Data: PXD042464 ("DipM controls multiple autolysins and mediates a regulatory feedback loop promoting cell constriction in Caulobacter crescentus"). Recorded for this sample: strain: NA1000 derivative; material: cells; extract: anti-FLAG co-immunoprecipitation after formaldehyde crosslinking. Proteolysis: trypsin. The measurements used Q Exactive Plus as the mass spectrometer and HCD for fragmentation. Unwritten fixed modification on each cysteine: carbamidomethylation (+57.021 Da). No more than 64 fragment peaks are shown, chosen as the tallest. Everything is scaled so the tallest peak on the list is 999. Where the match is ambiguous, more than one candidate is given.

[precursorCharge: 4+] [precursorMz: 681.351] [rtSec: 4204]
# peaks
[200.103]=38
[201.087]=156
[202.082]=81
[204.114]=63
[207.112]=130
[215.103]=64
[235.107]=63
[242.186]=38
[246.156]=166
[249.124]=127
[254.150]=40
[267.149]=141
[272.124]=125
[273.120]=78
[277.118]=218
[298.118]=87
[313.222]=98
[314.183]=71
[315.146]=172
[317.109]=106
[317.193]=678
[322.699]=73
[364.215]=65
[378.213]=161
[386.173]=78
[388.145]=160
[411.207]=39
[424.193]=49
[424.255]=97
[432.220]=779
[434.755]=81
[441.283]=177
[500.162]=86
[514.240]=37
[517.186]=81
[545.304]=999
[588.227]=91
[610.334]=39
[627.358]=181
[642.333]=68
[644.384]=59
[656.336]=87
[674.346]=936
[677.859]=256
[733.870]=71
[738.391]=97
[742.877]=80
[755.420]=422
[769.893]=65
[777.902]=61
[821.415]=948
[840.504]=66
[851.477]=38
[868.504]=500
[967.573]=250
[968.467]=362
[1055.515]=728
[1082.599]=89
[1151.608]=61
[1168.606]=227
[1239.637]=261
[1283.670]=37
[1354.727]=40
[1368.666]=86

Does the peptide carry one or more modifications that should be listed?
No, nothing to report.

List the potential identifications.
KIAQWQLVDSNAEALSFFELDAAR (almost certain, 99%)

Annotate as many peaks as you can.
* 545.304 = y5
* 821.415 = y7
* 674.346 = y6
* 432.220 = y4
* 1055.515 = y9
* 317.193 = y3
* 868.504 = b7
* 755.420 = b6
* 1239.637 = y11
* 677.859 = b12^2
* 967.573 = b8
* 1168.606 = y10
* 277.118 = internal FE
* 627.358 = b5
* 441.283 = b4
* 315.146 = internal QW
* 246.156 = y2
* 378.213 = b6^2
* 388.145 = internal DSNA
* 201.087 = internal AE
* 207.112 = internal SF-CO
* 249.124 = internal FE-CO
* 272.124 = internal AEA
* 317.109 = internal DSN
* 313.222 = b3
* 424.255 = b4-NH3
* 738.391 = b6-NH3
* 1082.599 = b9
* 656.336 = y6-H2O
* 434.755 = b7^2
* 202.082 = internal SN
* 273.120 = internal SNA
* 314.183 = b5^2
* 733.870 = b13-NH3^2
* 840.504 = a7
* 215.103 = internal VD
* 235.107 = internal SF
* 777.902 = b14^2
* 610.334 = b5-NH3
* 411.207 = y7^2
* 242.186 = b2
* 851.477 = b7-NH3
* 200.103 = internal AQ
* 514.240 = internal AQWQ
* 1283.670 = b11

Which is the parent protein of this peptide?
Soluble lytic murein transglycosylase SdpA (sdpA, A0A0H3C7P1), residues 88 to 111.

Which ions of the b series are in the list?
b2, b3, b4, b5, b6, b7, b8, b9, b11, b12 and b14.